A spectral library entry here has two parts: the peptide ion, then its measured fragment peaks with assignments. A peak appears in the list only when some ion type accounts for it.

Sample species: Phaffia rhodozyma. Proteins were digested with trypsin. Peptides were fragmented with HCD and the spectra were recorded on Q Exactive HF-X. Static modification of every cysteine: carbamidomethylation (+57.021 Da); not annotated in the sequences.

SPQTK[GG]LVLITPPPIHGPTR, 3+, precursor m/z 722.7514
110.071/21 "imm(H)"
175.119/12 "y1"
199.180/16 "internal-LI-28"
213.160/11 "internal-LV"
226.118/8 "internal-PQ"
227.175/11 "internal-LI"
284.154/8 "y5(2+)"
389.220/12 "y7(2+)"
430.239/8 "y4"
437.747/49 "y8(2+)"
486.274/100 "y9(2+)"
536.798/10 "y10(2+)"
769.420/9 "b6"
777.434/19 "y7"
868.485/12 "b7"
874.490/38 "y8"
971.542/66 "y9"
981.566/16 "b8"
1072.588/18 "y10"
1185.667/9 "y11"
1195.706/7 "b10"
Estimated confidence: 0.99

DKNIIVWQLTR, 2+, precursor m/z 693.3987
175.119/14 "y1"
187.144/12 "internal-LT-28"
200.140/9 "internal-NI-28"
215.139/5 "internal-LT"
226.119/36 "b2-18"
228.134/12 "internal-NI"
244.129/36 "b2"
276.167/6 "y2"
340.162/12 "b3-18"
341.145/14 "b3-17"
341.219/8 "internal-NII"
358.172/28 "b3"
389.250/7 "y3"
443.261/14 "a4"
454.229/12 "b4-17"
471.256/22 "b4"
517.309/13 "y4"
556.344/5 "a5"
584.340/9 "b5"
684.888/8 "p-17(2+)"
703.388/44 "y5"
802.457/76 "y6"
915.541/100 "y7"
1028.625/44 "y8"
1142.668/55 "y9"
Estimated confidence: 0.99